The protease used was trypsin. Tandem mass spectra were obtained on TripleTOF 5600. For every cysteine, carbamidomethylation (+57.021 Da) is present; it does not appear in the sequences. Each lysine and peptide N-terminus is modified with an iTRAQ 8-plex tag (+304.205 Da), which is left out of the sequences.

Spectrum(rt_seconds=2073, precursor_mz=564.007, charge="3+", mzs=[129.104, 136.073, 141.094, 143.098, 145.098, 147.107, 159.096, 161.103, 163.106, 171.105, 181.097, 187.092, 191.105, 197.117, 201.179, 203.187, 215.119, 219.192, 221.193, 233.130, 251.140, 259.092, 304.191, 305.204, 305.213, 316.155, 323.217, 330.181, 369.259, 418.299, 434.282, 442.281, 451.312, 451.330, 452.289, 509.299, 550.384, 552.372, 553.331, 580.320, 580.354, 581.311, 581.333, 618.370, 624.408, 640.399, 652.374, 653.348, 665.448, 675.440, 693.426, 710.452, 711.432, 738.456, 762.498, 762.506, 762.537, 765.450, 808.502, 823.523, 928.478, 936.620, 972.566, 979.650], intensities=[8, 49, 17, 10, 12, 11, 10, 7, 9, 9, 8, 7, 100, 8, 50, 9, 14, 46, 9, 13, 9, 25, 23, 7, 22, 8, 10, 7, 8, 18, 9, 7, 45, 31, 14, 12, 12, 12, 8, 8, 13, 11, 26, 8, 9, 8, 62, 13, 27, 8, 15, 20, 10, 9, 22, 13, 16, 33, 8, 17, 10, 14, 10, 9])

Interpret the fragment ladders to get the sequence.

Neutral precursor mass: 1688.999 Da, from m/z 564.007 at charge 3+.

y ladder from the C-terminus, baseline water + proton = 19.018:
y1 451.312: +432.294 = K(+304.21)
y3 665.448: +214.136 = a gap, perhaps L/I + T
y4 762.506: +97.058 = P
Step from the last y ion to MH+: 927.50 = a gap, not read here

With a proton (1.007) as the starting point, the b ladder from the N-terminus reads:
b1 452.289: +451.282 = F with the terminal +304.21
b2 581.333: +129.044 = E
b3 652.374: +71.041 = A
b4 765.450: +113.076 = L/I

Given the precursor mass, the b ion at 765.450 and the y ion at 762.506 break bonds that are 163.06 apart: Y

Putting the steps together: FEALYP{214.136}K. This is not a full sequence. Each L may be isoleucine.

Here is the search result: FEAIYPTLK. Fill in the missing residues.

214.136 = TL (calculated 214.132)
Peptide mass: 1688.996 Da (calculated).

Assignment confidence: very high
Fragment annotation:
- 136.073: imm Y
- 305.213: tag ion
- 451.312: y1
- 452.289: b1
- 553.331: a2
- 581.333: b2
- 652.374: b3
- 665.448: y3
- 762.506: y4
- 765.450: b4